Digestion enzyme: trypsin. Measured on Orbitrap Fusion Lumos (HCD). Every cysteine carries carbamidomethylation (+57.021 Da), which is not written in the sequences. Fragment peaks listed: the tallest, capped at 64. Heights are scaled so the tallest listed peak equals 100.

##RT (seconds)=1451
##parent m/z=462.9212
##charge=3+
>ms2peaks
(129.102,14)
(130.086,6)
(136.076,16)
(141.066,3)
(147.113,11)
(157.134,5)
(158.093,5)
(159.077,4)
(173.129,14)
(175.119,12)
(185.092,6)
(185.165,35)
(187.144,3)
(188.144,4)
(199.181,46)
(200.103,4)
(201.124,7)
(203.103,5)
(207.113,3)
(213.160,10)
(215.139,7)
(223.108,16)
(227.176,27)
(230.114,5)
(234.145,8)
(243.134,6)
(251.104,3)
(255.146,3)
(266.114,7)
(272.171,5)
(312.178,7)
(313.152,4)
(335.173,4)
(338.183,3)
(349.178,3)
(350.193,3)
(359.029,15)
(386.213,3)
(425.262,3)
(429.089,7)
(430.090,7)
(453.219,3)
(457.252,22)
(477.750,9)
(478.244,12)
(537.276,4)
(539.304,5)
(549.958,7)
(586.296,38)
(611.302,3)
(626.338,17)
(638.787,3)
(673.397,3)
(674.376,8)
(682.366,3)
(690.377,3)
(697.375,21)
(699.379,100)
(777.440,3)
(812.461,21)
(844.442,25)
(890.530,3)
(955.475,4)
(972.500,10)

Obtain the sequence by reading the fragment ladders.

The precursor sits at m/z 462.9212 with charge 3+, so the neutral mass is 1385.742 Da.

y series | from C-terminus | start H2O + H+ (19.018):
y1 175.119: +156.101 = R
y2 312.178: +137.059 = H
y3 425.262: +113.084 = L/I
y4 539.304: +114.042 = N
y5 626.338: +87.034 = S
y6 697.375: +71.037 = A
y7 844.442: +147.067 = F
y8 972.500: +128.058 = Q
Last y -> MH+ (whole peptide): 414.25 = an unresolved gap

Here is the b series, read from the N-terminus and starting from a proton (1.007):
b2 213.160: +212.153 = possibly L/I + V (order not shown)
b ion 690.377: +477.217 = an unresolved gap

Given the precursor mass, the b ion at 213.160 and the y ion at 972.500 break bonds that are 202.10 apart: possibly A + M, or T + T (order not shown)

From these steps alone: [212.153 Da][202.10 Da]QFASNLHR. L stands for leucine or isoleucine, which have the same mass.

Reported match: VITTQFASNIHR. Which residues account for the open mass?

The gap of 212.153 is VI, calculated 212.152.
The gap of 202.10 is TT, calculated 202.095.
Whole peptide: calculated 1385.742 Da, measured 1385.742.

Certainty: 0.99
Assignments:
| m/z | ion |
|---|---|
| 175.119 | y1 |
| 312.178 | y2 |
| 425.262 | y3 |
| 539.304 | y4 |
| 626.338 | y5 |
| 697.375 | y6 |
| 844.442 | y7 |
| 972.500 | y8 |
| 537.276 | y9++ |
| 213.160 | b2 |
| 690.377 | b6 |
| 158.093 | y1-NH3 |
| 955.475 | y8-NH3 |
| 477.750 | y8-H2O++ |
| 478.244 | y8-NH3++ |
| 185.165 | a2 |
Probable second peptide in the scan: ILLEANPR (2+, m/z 463.28): b2 227.176, y2 272.171, y3 386.213, y4 457.252, y5 586.296, y6 699.379, y7 812.461